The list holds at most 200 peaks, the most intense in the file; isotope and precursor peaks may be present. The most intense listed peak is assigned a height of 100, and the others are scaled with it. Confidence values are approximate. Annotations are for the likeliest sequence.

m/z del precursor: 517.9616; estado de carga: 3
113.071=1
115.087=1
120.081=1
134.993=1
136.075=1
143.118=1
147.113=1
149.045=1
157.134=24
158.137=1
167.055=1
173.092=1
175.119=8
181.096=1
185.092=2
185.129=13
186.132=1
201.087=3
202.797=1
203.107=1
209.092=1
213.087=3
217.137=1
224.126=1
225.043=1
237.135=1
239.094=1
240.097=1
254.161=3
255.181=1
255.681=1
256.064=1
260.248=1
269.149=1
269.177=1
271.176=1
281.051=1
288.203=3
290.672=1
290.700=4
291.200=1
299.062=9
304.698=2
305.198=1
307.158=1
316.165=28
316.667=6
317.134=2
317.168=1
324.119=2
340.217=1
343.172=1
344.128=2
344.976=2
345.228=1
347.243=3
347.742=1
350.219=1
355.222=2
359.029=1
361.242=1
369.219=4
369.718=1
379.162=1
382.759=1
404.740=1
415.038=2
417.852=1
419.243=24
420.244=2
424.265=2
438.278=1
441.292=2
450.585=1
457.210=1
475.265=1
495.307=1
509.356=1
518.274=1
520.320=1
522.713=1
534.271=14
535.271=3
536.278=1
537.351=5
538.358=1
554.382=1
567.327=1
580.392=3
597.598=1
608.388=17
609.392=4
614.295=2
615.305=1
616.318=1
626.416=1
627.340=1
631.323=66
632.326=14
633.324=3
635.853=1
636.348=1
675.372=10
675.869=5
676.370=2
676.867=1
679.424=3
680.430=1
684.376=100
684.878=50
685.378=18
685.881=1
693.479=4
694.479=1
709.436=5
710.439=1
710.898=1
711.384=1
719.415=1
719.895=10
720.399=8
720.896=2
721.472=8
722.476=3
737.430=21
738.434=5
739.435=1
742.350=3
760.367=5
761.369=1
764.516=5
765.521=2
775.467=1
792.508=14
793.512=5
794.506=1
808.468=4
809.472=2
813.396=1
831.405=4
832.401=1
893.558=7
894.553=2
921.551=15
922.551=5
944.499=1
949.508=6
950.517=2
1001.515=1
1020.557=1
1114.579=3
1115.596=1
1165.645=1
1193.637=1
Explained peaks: [(175.119, "y1"), (288.203, "y2"), (419.243, "y3"), (534.271, "y4"), (631.323, "y5"), (316.165, "y5++"), (760.367, "y6"), (831.405, "y7"), (1001.515, "y9"), (635.853, "y11++"), (684.376, "y12++"), (719.895, "y13++"), (185.129, "b2"), (438.278, "b4"), (608.388, "b6"), (304.698, "b6++"), (721.472, "b7"), (361.242, "b7++"), (792.508, "b8"), (921.551, "b9"), (271.176, "y2-NH3"), (614.295, "y5-NH3"), (307.158, "y5-H2O++"), (742.350, "y6-H2O"), (813.396, "y7-H2O"), (627.340, "y11-NH3++"), (675.372, "y12-H2O++"), (711.384, "y13-NH3++"), (157.134, "a2"), (580.392, "a6"), (693.479, "a7"), (764.516, "a8"), (893.558, "a9"), (173.092, "internal AE-CO"), (185.092, "internal PD-CO"), (201.087, "internal AE"), (213.087, "internal PD"), (254.161, "internal PR"), (344.128, "internal PDM"), (424.265, "internal PRLG"), (457.210, "internal PDML"), (537.351, "internal PRLGL"), (158.137, "a2 isotope"), (186.132, "b2 isotope"), (305.198, "b6++ isotope"), (316.667, "y5++ isotope"), (317.168, "y5++ 2nd isotope"), (420.244, "y3 isotope"), (535.271, "y4 isotope"), (536.278, "y4 2nd isotope"), (538.358, "internal PRLGL isotope"), (609.392, "b6 isotope"), (632.326, "y5 isotope"), (633.324, "y5 2nd isotope"), (675.869, "y12-H2O++ isotope"), (676.370, "y12-H2O++ 2nd isotope"), (676.867, "y12-H2O++ 3rd isotope"), (684.878, "y12++ isotope"), (685.378, "y12++ 2nd isotope"), (685.881, "y12++ 3rd isotope"), (694.479, "a7 isotope"), (720.399, "y13++ isotope"), (720.896, "y13++ 2nd isotope"), (722.476, "b7 isotope"), (761.369, "y6 isotope"), (765.521, "a8 isotope"), (793.512, "b8 isotope"), (832.401, "y7 isotope"), (922.551, "b9 isotope")]
Candidates:
* LAPRLGLAEPDMLR [secure, 99%]
Modified residues: none | Formula: C68H118N20O19S | Explained intensity: 82% | Cleavages seen: 13 of 13 | Taxon: Homo sapiens | Stretches of unproven order: none

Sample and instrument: Sampled organism(s): Homo sapiens. The peptides result from digestion with trypsin. Spectra were acquired by HCD fragmentation.